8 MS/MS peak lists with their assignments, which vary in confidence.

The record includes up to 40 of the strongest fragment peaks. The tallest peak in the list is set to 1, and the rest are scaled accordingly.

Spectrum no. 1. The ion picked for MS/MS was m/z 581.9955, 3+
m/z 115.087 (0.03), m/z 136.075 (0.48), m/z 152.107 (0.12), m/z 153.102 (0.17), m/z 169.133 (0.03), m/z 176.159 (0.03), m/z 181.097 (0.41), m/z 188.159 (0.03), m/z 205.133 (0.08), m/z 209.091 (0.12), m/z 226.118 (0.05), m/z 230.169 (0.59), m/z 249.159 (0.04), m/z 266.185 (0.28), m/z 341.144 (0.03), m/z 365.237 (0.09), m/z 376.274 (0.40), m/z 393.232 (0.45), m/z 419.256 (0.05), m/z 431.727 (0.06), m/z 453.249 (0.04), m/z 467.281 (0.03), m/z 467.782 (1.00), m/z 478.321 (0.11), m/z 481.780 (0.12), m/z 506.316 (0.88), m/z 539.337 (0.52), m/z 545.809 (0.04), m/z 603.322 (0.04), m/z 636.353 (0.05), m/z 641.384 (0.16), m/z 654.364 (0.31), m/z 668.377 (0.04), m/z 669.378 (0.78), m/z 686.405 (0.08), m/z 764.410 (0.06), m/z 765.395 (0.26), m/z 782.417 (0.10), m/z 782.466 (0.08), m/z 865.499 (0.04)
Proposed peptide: [TMT6plex]-M[Oxidation]LENK[TMT6plex]DYK[TMT6plex], 25%
Peak assignments: 376.274 (y1); 539.337 (y2); 654.364 (y3); 506.316 (y4++); 545.809 (b5++); 636.353 (y3-H2O); 669.378 (b4-CH4SO); 136.075 (imm. Y); 230.169 (tag ion)

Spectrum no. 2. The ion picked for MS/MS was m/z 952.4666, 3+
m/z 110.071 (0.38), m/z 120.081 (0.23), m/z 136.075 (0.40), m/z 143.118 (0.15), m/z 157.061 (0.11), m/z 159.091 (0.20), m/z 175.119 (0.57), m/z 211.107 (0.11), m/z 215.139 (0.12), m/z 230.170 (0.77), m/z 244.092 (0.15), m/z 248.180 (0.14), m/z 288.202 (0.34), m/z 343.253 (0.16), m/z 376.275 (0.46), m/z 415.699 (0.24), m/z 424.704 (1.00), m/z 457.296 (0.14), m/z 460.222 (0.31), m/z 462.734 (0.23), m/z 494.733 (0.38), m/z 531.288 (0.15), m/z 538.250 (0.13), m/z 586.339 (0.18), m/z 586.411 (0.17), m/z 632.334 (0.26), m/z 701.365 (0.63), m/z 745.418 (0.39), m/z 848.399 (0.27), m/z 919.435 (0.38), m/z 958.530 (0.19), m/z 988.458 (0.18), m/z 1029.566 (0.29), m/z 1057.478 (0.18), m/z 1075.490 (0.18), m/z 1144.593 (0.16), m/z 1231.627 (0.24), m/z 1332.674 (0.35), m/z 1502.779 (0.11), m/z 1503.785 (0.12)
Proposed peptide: none found

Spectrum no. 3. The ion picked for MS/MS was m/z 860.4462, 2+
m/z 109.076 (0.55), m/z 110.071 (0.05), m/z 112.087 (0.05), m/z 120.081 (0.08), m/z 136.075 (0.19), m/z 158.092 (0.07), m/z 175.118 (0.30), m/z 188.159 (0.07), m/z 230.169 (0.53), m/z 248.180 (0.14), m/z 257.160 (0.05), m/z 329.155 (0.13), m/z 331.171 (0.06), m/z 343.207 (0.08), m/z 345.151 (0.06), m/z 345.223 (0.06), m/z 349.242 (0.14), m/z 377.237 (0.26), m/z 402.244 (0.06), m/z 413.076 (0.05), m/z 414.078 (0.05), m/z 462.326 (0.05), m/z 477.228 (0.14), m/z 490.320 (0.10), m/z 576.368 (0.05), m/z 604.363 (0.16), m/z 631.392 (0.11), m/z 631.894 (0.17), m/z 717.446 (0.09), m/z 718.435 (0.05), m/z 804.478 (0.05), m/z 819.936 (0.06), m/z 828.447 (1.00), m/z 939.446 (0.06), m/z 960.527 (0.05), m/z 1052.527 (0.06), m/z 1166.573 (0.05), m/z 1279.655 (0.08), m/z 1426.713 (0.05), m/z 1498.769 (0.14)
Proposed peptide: [TMT6plex]-FLNLSSSYSM[Oxidation]AVR, 95%
Peak assignments: 175.118 (y1); 345.223 (y3); 377.237 (b1); 490.320 (b2); 604.363 (b3); 717.446 (b4); 804.478 (b5); 158.092 (y1-NH3); 257.160 (y2-NH3); 939.446 (y9-CH4SO); 1052.527 (y10-CH4SO); 1166.573 (y11-CH4SO); 1279.655 (y12-CH4SO); 960.527 (b7-H2O); 349.242 (a1); 462.326 (a2); 576.368 (a3); 828.447 (p-CH4SO++); 112.087 (imm. R-NH3); 120.081 (imm. F); 136.075 (imm. Y); 230.169 (tag ion)

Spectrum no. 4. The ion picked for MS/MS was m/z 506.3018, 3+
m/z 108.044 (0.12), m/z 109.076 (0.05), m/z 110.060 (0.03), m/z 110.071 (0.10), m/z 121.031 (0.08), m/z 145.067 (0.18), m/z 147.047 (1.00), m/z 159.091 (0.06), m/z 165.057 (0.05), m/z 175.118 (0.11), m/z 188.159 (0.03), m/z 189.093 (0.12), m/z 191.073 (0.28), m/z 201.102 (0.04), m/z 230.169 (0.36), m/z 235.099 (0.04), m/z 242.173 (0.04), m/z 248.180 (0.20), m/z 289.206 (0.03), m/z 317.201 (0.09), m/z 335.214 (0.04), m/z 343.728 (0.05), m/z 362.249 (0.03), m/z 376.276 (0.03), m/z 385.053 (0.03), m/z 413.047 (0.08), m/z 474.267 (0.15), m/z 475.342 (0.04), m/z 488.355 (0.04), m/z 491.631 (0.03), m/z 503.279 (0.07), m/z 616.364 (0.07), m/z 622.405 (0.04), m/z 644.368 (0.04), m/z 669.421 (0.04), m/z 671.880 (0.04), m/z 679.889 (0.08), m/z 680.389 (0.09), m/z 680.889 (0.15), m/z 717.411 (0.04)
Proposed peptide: [TMT6plex]-SWLTNPGK[TMT6plex]R, 85%
Peak assignments: 175.118 (y1); 343.728 (y4++); 317.201 (b1); 503.279 (b2); 616.364 (b3); 717.411 (b4); 669.421 (y4-NH3); 335.214 (y4-NH3++); 289.206 (a1); 159.091 (imm. W); 230.169 (tag ion)

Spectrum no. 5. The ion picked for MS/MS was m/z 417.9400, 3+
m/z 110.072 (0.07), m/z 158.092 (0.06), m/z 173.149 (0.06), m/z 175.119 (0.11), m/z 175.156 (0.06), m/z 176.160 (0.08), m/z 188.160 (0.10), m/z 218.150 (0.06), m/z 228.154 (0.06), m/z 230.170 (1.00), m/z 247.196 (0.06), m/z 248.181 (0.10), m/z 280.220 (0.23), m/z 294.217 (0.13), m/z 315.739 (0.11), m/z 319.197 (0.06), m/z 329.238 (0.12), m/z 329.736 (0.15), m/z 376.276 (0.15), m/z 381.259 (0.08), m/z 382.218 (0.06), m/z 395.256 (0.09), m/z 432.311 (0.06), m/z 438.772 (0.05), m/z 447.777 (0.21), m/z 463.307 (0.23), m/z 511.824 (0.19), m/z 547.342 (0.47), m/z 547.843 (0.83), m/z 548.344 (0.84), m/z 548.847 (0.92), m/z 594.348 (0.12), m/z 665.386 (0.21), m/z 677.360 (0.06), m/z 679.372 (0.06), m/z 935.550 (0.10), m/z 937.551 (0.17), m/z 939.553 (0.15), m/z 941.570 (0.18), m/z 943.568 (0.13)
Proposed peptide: none found

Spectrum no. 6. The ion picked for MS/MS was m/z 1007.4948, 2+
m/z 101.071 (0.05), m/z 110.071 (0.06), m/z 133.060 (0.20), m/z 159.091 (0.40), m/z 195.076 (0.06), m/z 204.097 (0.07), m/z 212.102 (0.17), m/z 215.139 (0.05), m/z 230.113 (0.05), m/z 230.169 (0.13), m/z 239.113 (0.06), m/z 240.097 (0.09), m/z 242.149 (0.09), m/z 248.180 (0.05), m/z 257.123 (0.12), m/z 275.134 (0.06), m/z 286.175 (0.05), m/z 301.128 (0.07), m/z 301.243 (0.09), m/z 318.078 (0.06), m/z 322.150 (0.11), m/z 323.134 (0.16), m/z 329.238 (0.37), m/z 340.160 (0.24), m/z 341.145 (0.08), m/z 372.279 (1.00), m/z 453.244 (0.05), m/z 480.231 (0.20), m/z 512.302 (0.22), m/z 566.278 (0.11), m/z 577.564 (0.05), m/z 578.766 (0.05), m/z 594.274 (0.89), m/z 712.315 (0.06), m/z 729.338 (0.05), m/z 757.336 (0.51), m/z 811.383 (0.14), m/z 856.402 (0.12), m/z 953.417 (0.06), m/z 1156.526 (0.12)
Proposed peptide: unknown

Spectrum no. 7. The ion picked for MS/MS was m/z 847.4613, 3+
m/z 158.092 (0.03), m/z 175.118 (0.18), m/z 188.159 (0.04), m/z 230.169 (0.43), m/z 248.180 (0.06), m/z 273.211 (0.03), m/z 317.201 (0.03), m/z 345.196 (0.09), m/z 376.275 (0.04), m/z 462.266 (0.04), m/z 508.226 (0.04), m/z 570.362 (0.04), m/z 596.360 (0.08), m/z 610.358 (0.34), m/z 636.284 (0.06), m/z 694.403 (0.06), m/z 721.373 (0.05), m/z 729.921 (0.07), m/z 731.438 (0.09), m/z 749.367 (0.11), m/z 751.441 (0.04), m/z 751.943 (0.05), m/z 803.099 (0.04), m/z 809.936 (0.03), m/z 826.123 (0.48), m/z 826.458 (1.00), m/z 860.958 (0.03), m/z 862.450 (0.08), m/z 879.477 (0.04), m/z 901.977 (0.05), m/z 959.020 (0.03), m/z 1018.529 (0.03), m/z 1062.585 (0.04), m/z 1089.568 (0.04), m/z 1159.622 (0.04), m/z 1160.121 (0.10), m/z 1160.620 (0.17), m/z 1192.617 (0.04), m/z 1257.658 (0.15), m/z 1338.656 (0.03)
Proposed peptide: unassigned

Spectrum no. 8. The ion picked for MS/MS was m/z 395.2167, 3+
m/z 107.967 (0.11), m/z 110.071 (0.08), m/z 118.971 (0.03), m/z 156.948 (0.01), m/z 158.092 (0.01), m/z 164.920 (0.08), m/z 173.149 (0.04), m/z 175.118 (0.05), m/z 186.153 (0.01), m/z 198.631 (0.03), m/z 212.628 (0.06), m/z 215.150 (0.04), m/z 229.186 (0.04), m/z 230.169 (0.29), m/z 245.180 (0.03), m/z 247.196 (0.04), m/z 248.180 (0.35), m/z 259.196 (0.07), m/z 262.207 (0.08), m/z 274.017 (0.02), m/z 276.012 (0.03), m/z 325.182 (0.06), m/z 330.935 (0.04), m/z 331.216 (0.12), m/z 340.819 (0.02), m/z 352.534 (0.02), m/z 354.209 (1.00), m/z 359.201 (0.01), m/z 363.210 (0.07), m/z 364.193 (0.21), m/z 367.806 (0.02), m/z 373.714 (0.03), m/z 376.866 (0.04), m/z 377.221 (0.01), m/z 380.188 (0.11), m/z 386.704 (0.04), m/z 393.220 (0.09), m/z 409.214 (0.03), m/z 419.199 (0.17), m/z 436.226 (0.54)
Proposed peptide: not identified

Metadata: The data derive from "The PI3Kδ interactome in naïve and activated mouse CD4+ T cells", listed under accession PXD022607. Organism: Mus musculus. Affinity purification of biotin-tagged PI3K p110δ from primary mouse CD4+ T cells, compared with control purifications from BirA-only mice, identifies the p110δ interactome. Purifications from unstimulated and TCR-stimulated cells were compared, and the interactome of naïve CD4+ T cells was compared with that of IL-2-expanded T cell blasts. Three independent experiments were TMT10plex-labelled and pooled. Sample details: material: CD4+ T cell blasts; extract: streptavidin affinity purification; mixed: p110δ-AviTag vs control pull-down, unstimulated vs TCR-stimulated. Enzyme: trypsin. Instrument: Q Exactive Plus, HCD.